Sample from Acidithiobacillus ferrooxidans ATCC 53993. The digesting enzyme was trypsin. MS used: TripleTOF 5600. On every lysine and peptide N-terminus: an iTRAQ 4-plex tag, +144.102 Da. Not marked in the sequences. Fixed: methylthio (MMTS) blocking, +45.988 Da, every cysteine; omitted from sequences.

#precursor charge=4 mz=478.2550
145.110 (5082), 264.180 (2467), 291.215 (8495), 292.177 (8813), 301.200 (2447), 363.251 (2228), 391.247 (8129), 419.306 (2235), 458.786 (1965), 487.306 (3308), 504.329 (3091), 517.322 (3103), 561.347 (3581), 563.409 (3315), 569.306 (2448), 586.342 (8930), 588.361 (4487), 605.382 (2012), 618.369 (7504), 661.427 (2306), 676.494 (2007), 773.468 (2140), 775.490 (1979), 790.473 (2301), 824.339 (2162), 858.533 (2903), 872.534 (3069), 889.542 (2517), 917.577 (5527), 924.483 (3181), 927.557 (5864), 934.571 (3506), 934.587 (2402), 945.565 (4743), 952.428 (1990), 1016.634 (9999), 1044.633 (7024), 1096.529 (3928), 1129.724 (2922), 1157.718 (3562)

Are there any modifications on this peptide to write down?
Modifications to report: none.

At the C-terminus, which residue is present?
K, that is, lysine.

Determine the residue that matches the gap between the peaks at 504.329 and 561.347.
Gap 57.018: glycine (G), residue mass 57.021.

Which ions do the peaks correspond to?
cleaved tag = 145.11, a1 = 264.18, y1 = 291.22, b1 = 292.18, a2 = 363.25, b2 = 391.25, y3-NH3 = 487.31, b3 = 504.33, b4 = 561.35, y4-NH3 = 588.36, y4 = 605.38, b5 = 618.37, y6 = 775.49, y7 = 924.48, y9 = 1096.53

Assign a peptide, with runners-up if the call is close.
FVIGGPVGDCGLTGRK
How sure: secure

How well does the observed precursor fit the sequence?
A theoretical m/z of 478.2612 puts the error at -13.0 ppm.

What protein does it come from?
S-adenosylmethionine synthase (metK, B5EN11), residues 234 to 249.

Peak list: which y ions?
y1, y4, y6, y7 and y9.